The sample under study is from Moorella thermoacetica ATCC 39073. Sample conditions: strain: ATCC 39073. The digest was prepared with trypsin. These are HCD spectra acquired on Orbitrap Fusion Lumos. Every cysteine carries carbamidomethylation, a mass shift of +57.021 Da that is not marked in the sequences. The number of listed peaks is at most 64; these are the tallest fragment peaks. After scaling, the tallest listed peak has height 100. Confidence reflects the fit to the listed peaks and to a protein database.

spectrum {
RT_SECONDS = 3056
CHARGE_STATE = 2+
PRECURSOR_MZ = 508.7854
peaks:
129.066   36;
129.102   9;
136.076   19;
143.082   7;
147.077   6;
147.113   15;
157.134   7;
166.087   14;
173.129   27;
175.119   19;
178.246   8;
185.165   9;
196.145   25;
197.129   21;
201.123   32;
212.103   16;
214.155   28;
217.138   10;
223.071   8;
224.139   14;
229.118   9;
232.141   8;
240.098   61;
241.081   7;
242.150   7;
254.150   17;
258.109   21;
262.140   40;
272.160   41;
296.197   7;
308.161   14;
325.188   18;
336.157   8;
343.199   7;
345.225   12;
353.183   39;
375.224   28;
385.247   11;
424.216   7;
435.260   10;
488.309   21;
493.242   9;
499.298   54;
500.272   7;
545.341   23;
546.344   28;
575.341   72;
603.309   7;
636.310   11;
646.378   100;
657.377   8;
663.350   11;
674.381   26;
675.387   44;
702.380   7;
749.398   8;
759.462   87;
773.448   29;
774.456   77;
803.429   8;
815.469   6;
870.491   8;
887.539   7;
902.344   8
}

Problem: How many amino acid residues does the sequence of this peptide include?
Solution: It has 9 residues.

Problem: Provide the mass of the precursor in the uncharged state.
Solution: 1015.556 Da. Working: subtract the proton mass 1.00728 from the m/z, then multiply by 2.

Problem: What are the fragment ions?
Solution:
646.378: y6
759.462: y7
575.341: y5
240.098: b2-H2O
272.160: int(LAS)
262.140: y2
353.183: b3-H2O
375.224: y3
488.309: y4
258.109: b2
254.150: int(LAS-H2O)
147.113: y1
385.247: int(LASL)
435.260: y8-H2O++
129.102: y1-H2O
870.491: y8-NH3
241.081: b2-NH3
343.199: a3
424.216: b4-H2O
500.272: prec-NH3++

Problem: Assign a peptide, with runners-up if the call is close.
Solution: EQLASLIDK (99%)
Apparently also in the isolation window: QIVESLGLR (2+, m/z 507.80): y1 175.119, b2 242.150, y3 345.225, y5 545.341, y6 674.381, y7 773.448